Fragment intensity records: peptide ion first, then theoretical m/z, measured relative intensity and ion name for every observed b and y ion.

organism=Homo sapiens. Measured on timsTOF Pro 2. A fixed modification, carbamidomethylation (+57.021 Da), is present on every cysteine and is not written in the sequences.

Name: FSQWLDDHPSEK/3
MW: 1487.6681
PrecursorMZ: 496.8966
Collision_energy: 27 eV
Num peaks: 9
363.187 96 y3
460.240 14 y4
470.722 100 y8^2
597.299 71 y5
671.307 80 y11^2
712.326 76 y6
827.353 22 y7
940.437 66 y8
1126.516 43 y9

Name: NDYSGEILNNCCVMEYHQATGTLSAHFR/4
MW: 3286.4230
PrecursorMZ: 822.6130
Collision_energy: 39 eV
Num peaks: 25
393.140 41 b3
480.173 36 b4
530.283 30 y4
617.315 43 y5
663.339 51 y12^2
666.237 25 b6
730.399 83 y6
744.871 58 y13^2
779.321 35 b7
809.392 53 y14^2
831.447 38 y7
874.912 45 y15^2
888.469 34 y8
892.405 36 b8
924.447 28 y16^2
989.516 54 y9
1004.462 100 y17^2
1006.448 35 b9
1060.553 42 y10
1084.477 30 y18^2
1141.499 50 y19^2
1188.612 20 y11
1198.520 24 y20^2
1325.671 5 y12
1670.661 26 b14

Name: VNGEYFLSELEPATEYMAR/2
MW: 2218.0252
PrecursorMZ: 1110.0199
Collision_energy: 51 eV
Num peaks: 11
377.197 71 y3
563.246 93 b5
710.314 41 b6
770.350 100 y6
823.398 65 b7
938.440 91 y8
1039.473 75 b9
1067.483 38 y9
1152.557 32 b10
1180.567 25 y10
1396.641 30 y12

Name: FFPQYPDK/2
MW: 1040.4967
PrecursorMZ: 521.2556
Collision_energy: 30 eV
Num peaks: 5
359.193 48 y3
520.255 77 b4
522.256 100 y4
650.314 96 y5
747.367 53 y6

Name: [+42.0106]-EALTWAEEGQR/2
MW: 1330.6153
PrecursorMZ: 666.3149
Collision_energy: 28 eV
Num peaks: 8
303.178 40 y2
489.242 78 y4
618.284 62 y5
643.309 29 b5
689.321 100 y6
714.346 23 b6
843.388 17 b7
1029.452 24 b9

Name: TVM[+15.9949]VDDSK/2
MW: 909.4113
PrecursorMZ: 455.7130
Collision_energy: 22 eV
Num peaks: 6
234.145 50 y2
349.172 100 y3
447.227 28 b4
464.199 4 y4
563.267 51 y5
677.281 31 b6

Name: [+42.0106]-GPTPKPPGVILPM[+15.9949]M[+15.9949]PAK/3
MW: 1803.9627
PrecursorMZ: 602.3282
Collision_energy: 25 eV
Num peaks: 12
387.711 99 b8^2
410.209 42 y7^2
437.245 51 b9^2
466.751 3 y8^2
516.285 70 y9^2
593.322 48 y11^2
774.414 100 b8
819.410 33 y7
873.483 25 b9
932.494 35 y8
986.567 25 b10
1031.563 16 y9

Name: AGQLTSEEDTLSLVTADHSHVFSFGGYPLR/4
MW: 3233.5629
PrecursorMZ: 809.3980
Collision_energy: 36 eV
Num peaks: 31
257.124 26 b3
288.203 42 y2
370.208 62 b4
385.256 39 y3
405.219 60 y7^2
471.256 38 b5
522.269 54 y9^2
558.288 30 b6
605.341 33 y5
662.362 51 y6
687.331 47 b7
752.378 17 y13^2
809.430 37 y7
809.892 8 y14^2
816.373 29 b8
845.410 41 y15^2
895.934 100 y16^2
896.462 55 y8
945.468 19 y17^2
1002.010 60 y18^2
1032.448 24 b10
1043.531 75 y9
1045.526 28 y19^2
1102.068 34 y20^2
1142.599 26 y10
1145.532 38 b11
1210.106 29 y22^2
1274.627 24 y23^2
1279.658 42 y11
1345.648 22 b13
1382.664 3 y25^2

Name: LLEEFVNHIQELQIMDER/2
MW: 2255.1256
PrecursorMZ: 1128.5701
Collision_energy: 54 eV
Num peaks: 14
304.162 36 y2
419.188 78 y3
485.261 56 b4
550.229 44 y4
663.313 77 y5
731.397 68 b6
791.372 46 y6
845.440 100 b7
982.499 36 b8
1033.498 28 y8
1095.583 28 b9
1161.557 55 y9
1274.641 29 y10
1525.743 38 y12

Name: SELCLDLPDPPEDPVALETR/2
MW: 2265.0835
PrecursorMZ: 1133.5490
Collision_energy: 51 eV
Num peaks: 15
330.166 40 b3
405.209 32 y3
490.197 27 b4
518.293 29 y4
589.330 35 y5
603.281 37 b5
718.308 61 b6
785.452 47 y7
831.392 100 b7
900.479 30 y8
928.444 20 b8
1043.471 19 b9
1140.524 13 b10
1223.627 36 y11
1435.706 21 y13

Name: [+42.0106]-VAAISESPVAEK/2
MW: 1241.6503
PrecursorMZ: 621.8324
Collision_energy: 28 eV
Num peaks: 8
284.160 46 b3
484.277 17 b5
613.319 33 b6
630.346 91 y6
759.388 90 y7
846.420 33 y8
959.504 100 y9
1030.542 37 y10

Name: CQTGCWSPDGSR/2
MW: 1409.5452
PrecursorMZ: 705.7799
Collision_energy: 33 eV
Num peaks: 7
289.096 34 b2
531.252 51 y5
618.284 100 y6
804.363 28 y7
964.394 36 y8
1021.416 26 y9
1122.463 25 y10